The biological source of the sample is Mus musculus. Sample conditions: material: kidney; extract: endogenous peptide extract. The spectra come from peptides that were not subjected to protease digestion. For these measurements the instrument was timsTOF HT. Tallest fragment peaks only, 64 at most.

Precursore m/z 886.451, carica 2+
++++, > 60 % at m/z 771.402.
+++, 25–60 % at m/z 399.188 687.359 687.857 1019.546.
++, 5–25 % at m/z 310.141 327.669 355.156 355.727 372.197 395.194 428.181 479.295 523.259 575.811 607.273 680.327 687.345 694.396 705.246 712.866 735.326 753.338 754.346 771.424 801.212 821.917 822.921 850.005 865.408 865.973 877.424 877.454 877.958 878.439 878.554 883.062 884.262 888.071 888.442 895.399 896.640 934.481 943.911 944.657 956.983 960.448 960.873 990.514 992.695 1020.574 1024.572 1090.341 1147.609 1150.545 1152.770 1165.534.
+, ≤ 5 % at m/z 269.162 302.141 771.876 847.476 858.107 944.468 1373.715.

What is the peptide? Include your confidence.
ETPAPEQPVESQPLLH (confidence 0.99)

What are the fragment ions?
269.162 -> y2; 310.141 -> b3-H2O; 395.194 -> internal PAPE; 399.188 -> b4; 479.295 -> y4; 607.273 -> b6-H2O; 680.327 -> internal PEQPVE; 687.359 -> y12(2+); 687.857 -> y12(2+) iso1; 694.396 -> y6; 735.326 -> b7-H2O; 753.338 -> b7; 771.402 -> y14(2+); 821.917 -> y15(2+); 877.454 -> parent-H2O(2+); 877.958 -> parent-H2O(2+) iso1; 1019.546 -> y9; 1147.609 -> y10; 1165.534 -> b11; 1373.715 -> y12